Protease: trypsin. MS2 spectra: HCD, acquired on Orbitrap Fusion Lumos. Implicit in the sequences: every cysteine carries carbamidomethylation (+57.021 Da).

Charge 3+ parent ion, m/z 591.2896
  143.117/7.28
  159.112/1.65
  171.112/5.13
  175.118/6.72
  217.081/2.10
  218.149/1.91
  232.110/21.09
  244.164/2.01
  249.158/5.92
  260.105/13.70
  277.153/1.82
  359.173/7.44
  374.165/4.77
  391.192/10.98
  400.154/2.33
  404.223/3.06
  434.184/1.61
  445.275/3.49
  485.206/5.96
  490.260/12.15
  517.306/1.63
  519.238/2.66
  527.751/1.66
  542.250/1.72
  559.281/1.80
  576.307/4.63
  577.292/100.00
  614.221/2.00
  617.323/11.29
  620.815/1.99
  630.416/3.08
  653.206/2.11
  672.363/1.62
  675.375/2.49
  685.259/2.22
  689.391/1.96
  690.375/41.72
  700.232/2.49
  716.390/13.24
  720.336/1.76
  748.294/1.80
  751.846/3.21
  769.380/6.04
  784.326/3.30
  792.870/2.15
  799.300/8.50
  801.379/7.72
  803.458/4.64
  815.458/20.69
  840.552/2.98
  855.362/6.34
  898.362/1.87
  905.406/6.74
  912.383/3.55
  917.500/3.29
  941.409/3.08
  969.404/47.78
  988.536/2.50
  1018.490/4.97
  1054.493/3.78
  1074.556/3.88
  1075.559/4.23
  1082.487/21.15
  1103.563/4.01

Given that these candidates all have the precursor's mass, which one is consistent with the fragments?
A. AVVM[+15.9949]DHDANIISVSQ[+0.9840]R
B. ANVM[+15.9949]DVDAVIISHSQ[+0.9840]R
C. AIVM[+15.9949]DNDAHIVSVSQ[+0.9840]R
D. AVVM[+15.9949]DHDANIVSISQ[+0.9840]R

A - AVVM[+15.9949]DHDANIISVSQ[+0.9840]R.

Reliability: 95%
Ions assigned:
mz,ion
175.118,y1
391.192,y3
490.260,y4
577.292,y5
690.375,y6
803.458,y7
917.500,y8
988.536,y9
1103.563,y10
620.815,y11 2+
751.846,y13 2+
801.379,y14 2+
171.112,b2
784.326,b7
855.362,b8
969.404,b9
485.206,b9 2+
1082.487,b10
374.165,y3-NH3
559.281,y5-H2O
672.363,y6-H2O
769.380,y14-CH4SO 2+
792.870,y14-NH3 2+
905.406,b9-CH4SO
1018.490,b10-CH4SO
143.117,a2
941.409,a9
1054.493,a10
217.081,SQ[+0.9840] internal